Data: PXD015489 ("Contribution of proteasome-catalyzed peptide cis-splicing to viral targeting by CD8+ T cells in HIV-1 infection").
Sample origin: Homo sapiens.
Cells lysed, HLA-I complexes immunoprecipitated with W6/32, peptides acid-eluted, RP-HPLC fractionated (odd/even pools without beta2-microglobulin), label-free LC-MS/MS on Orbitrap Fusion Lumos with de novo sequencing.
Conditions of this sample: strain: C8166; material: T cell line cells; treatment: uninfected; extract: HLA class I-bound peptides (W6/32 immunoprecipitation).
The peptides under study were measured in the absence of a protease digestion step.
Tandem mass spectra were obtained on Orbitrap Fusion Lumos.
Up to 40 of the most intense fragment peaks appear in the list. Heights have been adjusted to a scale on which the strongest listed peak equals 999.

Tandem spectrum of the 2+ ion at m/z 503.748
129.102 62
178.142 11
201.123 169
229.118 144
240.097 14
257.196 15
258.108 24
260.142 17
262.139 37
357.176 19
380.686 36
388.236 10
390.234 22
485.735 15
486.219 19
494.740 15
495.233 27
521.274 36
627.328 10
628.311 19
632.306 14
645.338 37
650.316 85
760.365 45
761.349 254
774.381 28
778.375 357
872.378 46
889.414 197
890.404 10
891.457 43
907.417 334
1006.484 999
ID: VEQEMKKD
Match confidence: 99%
Modifications: none
Theoretical neutral mass: 1005.4801 Da
Share of listed intensity explained: 91%
Bonds covered: 6 of 7
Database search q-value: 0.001
Source protein: 26S proteasome non-ATPase regulatory subunit 6 (PSMD6, Q15008)
Location: 278-285
Order not fixed by the main ion series: K7-D8
What each peak is:
* 1006.484 = precursor
* 778.375 = y6
* 907.417 = y7
* 761.349 = y6-NH3
* 889.414 = y7-H2O
* 201.123 = a2
* 229.118 = b2
* 650.316 = y5
* 760.365 = y6-H2O
* 262.139 = y2
* 380.686 = y6-H2O++
* 521.274 = y4
* 495.233 = precursor-NH3++
* 258.108 = int EQ
* 390.234 = y3
* 357.176 = b3
* 486.219 = b4
* 260.142 = int MK
* 494.740 = precursor-H2O++
* 257.196 = int KK
* 240.097 = int EQ-H2O
* 632.306 = y5-H2O
* 388.236 = int MKK